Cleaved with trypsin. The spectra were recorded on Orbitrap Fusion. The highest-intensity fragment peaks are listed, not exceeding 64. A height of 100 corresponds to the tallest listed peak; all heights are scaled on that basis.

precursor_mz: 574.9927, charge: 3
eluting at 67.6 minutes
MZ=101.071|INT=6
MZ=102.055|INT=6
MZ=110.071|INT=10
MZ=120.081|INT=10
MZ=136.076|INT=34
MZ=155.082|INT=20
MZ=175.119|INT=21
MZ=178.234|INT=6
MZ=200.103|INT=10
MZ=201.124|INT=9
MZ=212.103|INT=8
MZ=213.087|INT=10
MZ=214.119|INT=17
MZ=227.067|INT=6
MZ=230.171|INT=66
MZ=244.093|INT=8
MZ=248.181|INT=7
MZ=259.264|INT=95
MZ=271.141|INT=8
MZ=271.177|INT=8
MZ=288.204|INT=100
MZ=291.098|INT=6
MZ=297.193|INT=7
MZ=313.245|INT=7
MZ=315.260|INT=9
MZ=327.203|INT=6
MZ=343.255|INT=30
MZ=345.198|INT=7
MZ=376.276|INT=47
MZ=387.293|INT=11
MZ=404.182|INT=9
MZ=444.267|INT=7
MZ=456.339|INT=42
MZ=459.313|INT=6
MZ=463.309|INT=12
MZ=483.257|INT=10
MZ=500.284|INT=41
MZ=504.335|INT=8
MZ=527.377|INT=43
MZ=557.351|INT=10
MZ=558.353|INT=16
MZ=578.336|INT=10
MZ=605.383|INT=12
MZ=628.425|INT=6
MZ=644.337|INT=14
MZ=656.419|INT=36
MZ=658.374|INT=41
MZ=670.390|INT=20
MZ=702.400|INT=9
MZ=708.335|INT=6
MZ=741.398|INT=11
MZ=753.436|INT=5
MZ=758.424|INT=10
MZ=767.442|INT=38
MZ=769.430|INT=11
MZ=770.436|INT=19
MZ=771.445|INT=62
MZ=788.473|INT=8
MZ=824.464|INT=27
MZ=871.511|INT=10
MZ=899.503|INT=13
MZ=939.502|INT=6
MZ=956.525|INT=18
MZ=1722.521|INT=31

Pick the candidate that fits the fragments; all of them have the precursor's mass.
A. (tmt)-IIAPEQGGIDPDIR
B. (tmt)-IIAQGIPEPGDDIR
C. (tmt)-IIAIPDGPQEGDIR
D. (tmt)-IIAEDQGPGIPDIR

Candidate D. Matched ions (b and y): 6 for A, 5 for B, 5 for C and 13 for D.

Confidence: 0.99
Fragment matches:
175.119  y1
288.204  y2
500.284  y4
670.390  y6
767.442  y7
824.464  y8
343.255  b1
456.339  b2
527.377  b3
656.419  b4
771.445  b5
899.503  b6
956.525  b7
271.177  y2-NH3
483.257  y4-NH3
753.436  b5-H2O
939.502  b7-NH3
315.260  a1
628.425  a4
871.511  a6
155.082  internal-GP
212.103  internal-GPG
213.087  internal-PD
244.093  internal-DQ
101.071  immonium Q
102.055  immonium E
230.171  cleaved tag